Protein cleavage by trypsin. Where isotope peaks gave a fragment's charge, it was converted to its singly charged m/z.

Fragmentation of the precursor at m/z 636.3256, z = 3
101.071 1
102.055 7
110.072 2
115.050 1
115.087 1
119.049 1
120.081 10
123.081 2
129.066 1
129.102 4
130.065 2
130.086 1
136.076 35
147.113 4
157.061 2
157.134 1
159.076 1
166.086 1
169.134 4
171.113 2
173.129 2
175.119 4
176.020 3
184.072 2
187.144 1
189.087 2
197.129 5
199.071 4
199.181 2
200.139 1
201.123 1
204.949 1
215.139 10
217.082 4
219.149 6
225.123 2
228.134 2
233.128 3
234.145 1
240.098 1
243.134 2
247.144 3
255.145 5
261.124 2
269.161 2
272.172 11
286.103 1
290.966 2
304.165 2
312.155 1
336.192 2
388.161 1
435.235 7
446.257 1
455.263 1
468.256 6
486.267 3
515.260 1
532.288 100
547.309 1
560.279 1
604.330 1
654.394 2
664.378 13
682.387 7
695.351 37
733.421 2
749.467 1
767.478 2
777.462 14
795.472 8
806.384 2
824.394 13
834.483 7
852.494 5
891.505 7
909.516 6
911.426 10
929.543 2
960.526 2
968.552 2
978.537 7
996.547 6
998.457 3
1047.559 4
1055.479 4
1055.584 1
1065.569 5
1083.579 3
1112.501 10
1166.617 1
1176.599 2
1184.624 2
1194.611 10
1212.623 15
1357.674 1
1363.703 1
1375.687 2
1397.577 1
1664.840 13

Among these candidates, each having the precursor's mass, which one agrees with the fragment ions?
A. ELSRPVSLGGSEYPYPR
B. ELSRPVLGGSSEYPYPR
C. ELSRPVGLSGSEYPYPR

B: ELSRPVLGGSSEYPYPR. The b and y ions that match come to 15 for A, 22 for B and 17 for C.

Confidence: near certain
Labelled peaks:
102.055 a(1)
115.050 GG internal
136.076 Imm-Y
169.134 PV-CO internal
171.113 LG internal
173.129 LS-CO internal
175.119 y(1)
189.087 SE-CO internal
197.129 PV internal
199.071 SE-H2O internal
201.123 LS internal
215.139 a(2)
217.082 SE internal
225.123 b(2)-H2O
228.134 LGG internal
233.128 YP-CO internal
243.134 b(2)
255.145 y(2)-NH3
261.124 YP internal
272.172 y(2)
312.155 b(3)-H2O
435.235 y(3)
446.257 b(9)-H2O^2+
455.263 b(9)^2+
468.256 b(4)-H2O
486.267 b(4)
515.260 y(4)-NH3
532.288 y(4)
654.394 a(6)
664.378 b(6)-H2O
682.387 b(6)
695.351 y(5)
767.478 a(7)
777.462 b(7)-H2O
795.472 b(7)
806.384 y(6)-H2O
824.394 y(6)
834.483 b(8)-H2O
852.494 b(8)
891.505 b(9)-H2O
909.516 b(9)
911.426 y(7)
968.552 a(10)
978.537 b(10)-H2O
996.547 b(10)
998.457 y(8)
1055.479 y(9)
1055.584 a(11)
1065.569 b(11)-H2O
1083.579 b(11)
1112.501 y(10)
1184.624 a(12)
1194.611 b(12)-H2O
1212.623 b(12)
1357.674 b(13)-H2O
1375.687 b(13)
1664.840 y(15)